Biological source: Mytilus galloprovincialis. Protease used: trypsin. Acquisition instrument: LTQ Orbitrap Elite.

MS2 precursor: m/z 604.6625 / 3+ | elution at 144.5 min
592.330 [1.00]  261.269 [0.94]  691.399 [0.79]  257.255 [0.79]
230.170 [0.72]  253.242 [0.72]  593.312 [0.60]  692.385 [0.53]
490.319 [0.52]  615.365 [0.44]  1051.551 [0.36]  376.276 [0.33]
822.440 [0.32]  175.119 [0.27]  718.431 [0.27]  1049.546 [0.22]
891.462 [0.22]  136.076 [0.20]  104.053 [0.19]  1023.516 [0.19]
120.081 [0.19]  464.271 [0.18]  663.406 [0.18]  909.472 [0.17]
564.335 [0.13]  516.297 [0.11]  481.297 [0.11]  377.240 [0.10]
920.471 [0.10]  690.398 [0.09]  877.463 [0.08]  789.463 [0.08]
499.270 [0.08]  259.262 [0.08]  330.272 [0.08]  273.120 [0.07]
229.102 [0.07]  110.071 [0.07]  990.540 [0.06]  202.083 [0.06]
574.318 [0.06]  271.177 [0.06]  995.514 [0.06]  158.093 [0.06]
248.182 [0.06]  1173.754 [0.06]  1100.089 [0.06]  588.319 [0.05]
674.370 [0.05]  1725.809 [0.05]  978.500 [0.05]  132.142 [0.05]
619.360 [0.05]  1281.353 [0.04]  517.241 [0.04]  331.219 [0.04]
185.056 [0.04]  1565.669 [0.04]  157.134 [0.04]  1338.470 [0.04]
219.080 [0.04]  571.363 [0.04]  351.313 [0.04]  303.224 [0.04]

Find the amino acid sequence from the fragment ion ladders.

Neutral precursor mass: 1810.966 Da, from m/z 604.6625 at charge 3+.

Take water plus a proton (19.018) as the start and read the y series from the C-terminus:
y1 376.276: +357.258 = K(+229.16)
y2 490.319: +114.043 = N
y4 718.431: +228.112 = maybe D + L/I, or E + V, or M + P; order not shown
y5 789.463: +71.032 = A
y7 990.540: +201.077 = maybe N + S; order not shown
Step from the last y ion to MH+: 821.43 = a gap, left open

b series read N-terminus first; origin at a proton (1.007):
b1 377.240: +376.233 = F with the terminal +229.16
b2 464.271: +87.031 = S
b3 592.330: +128.059 = Q
b4 691.399: +99.069 = V
b5 822.440: +131.041 = M
b6 909.472: +87.032 = S
b7 1023.516: +114.044 = N

From these steps alone: [TMT6plex]-FSQVMSNA(228.112 Da)NK[TMT6plex].

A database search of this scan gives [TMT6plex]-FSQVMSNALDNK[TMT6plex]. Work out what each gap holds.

228.112 = LD (calculated 228.111)
The peptide's calculated mass is 1810.965 Da.

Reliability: 0.99
Fragment annotation:
104.053: Imm-M
120.081: Imm-F
230.170: tag ion
273.120: SNA internal
376.276: y1
377.240: b1
464.271: b2
490.319: y2
564.335: a3
574.318: b3-H2O
588.319: y3-NH3
592.330: b3
663.406: a4
674.370: b4-NH3
691.399: b4
718.431: y4
789.463: y5
822.440: b5
891.462: b6-H2O
909.472: b6
990.540: y7
995.514: a7
1023.516: b7